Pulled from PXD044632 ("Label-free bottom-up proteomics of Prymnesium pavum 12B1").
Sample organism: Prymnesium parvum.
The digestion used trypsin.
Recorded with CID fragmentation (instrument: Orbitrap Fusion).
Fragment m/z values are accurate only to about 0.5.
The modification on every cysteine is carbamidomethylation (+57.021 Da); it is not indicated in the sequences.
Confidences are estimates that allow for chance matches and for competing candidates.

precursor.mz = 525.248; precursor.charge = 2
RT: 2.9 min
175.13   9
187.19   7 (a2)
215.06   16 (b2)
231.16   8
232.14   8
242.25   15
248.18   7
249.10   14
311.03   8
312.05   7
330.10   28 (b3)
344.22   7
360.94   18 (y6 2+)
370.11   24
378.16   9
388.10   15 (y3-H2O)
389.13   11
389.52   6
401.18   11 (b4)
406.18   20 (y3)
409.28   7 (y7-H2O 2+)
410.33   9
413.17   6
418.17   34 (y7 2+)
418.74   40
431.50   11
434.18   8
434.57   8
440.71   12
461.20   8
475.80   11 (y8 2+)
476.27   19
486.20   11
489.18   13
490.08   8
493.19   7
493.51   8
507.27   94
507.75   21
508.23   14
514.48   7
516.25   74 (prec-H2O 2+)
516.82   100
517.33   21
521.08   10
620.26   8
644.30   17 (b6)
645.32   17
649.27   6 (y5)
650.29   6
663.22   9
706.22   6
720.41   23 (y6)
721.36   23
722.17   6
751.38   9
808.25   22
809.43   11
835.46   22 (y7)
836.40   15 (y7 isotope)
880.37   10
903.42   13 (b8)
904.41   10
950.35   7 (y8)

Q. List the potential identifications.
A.
1) VDDAKDQMK, very high, 99%

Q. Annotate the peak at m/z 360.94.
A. Ion y6 2+ is the peak at m/z 360.94: the last 6 residues (AKDQMK), charge 2+.

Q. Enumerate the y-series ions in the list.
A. y3, y5, y6, y7 and y8.

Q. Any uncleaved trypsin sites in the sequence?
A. The enzyme failed to cut after K5, giving a count of 1.